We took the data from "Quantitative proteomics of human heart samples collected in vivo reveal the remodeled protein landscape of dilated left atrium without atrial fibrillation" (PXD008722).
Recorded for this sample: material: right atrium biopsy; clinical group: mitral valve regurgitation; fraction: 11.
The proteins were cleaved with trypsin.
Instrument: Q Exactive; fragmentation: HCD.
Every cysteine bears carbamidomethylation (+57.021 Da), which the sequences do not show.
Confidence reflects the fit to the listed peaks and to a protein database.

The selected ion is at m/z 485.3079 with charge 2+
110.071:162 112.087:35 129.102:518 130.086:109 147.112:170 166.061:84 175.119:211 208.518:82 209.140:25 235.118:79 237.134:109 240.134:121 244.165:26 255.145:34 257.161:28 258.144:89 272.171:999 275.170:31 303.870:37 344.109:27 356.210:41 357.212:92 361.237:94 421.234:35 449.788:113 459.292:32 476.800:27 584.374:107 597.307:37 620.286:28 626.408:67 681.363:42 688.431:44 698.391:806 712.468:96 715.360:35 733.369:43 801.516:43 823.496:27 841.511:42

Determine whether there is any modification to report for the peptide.
Yes, it bears deamidation on Q2.

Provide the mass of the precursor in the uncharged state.
Computed: 968.601 Da. Method: (m/z − 1.00728) × 2.

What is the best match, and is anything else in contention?
KQ(deam)KPVLQK [99%]

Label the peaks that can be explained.
129.102 y1-H2O, 130.086 y1-NH3, 147.112 y1, 240.134 b2-H2O, 244.165 y4(2+), 257.161 y2-H2O, 258.144 b2, 275.170 y2, 584.374 y5, 712.468 y6, 823.496 b7, 841.511 y7

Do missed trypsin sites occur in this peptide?
After K1; 1 in total.